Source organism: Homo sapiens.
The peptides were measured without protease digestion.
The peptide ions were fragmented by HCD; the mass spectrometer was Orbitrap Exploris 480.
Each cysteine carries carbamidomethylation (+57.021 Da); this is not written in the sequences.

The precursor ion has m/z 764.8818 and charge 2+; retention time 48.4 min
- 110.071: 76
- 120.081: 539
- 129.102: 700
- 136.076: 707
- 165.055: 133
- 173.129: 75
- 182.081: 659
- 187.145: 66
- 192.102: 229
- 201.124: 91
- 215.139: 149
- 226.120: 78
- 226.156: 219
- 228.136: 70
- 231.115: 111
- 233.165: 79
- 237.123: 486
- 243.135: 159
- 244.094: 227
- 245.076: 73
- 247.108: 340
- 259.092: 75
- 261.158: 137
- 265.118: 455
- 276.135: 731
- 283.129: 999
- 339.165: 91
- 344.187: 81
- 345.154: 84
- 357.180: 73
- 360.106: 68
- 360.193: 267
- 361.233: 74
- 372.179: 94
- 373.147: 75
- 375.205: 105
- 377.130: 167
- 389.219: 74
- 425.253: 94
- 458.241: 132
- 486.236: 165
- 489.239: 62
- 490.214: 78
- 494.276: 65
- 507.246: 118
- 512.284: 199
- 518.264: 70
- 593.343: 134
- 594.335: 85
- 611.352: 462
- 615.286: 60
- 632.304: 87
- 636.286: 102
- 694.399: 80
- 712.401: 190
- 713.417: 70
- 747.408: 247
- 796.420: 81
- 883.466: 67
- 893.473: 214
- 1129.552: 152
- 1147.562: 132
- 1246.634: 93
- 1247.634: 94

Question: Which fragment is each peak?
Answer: y1 = 182.081, y2 = 283.129, y7 = 796.420, y8 = 893.473, b2 = 265.118, b4 = 507.246, b5 = 636.286, b10 = 1147.562, b11 = 1246.634, b2-H2O = 247.108, b3-H2O = 360.193, b4-H2O = 489.239, b10-H2O = 1129.552, a2 = 237.123, internal VT-CO = 173.129, internal TL-CO = 187.145, internal VT = 201.124, internal TL = 215.139, internal PK = 226.156, internal LE = 243.135, internal EE = 259.092, internal LEE = 372.179, internal PKQA = 425.253, internal PKQAS = 512.284, internal PKQASV = 611.352, imm Y = 136.076, b11 isotope = 1247.634

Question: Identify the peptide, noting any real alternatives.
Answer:
* YTLEEPKQASVTY	almost certain, 99%

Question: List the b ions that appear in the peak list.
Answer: b2, b4, b5, b10 and b11.